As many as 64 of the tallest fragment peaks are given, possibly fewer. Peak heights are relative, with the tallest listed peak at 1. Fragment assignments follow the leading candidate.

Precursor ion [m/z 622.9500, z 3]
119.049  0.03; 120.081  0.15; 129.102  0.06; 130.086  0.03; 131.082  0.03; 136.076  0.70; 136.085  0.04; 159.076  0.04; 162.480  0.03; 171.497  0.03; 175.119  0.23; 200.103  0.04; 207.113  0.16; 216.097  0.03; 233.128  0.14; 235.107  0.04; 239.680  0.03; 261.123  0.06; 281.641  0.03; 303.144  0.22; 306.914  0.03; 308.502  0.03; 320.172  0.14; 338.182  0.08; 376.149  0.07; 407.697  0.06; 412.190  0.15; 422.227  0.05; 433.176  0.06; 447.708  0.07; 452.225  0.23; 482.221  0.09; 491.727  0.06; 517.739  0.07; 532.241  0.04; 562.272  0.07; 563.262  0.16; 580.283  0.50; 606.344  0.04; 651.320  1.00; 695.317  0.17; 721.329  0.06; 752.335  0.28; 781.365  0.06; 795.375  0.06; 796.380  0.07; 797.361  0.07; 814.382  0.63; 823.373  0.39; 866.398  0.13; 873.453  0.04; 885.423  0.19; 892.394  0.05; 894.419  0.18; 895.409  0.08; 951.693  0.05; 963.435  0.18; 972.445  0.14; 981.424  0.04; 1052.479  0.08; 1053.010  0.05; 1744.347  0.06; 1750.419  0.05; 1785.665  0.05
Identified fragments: 175.119 y1 | 338.182 y2 | 452.225 y3 | 651.320 y5 | 814.382 y6 | 407.697 y6^2 | 885.423 y7 | 972.445 y8 | 320.172 b2 | 580.283 b4 | 695.317 b5 | 752.335 b6 | 823.373 b7 | 412.190 b7^2 | 447.708 b8^2 | 1052.479 b10 | 797.361 y6-NH3 | 303.144 b2-NH3 | 562.272 b4-H2O | 563.262 b4-NH3 | 281.641 b4-H2O^2 | 963.435 b9-H2O | 482.221 b9-H2O^2 | 517.739 b10-H2O^2 | 795.375 a7 | 131.082 internal AS-CO | 159.076 internal AS | 200.103 internal AQ | 207.113 internal AY-CO | 233.128 internal PY-CO | 235.107 internal AY | 261.123 internal PY | 376.149 internal PYD | 136.076 Imm-Y | 796.380 a7 isotope
ID: YRPYDGAASAYAQNYR at M+1 90%
Formula: C83H116N24O26 | Calculated mass: 1864.8493 Da | Share of listed intensity explained: 80% | Bond coverage: 12 of 15 | Protein match: Protein transport protein Sec16A (SEC16A, O15027) | Location: 1199-1214 | Organism: Homo sapiens | Residues whose order the peaks leave open: Y1-R2, P3-Y4, A12-Q13

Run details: Species sampled: Homo sapiens. Proteins were subjected to digestion with trypsin. Method used for fragmentation: HCD.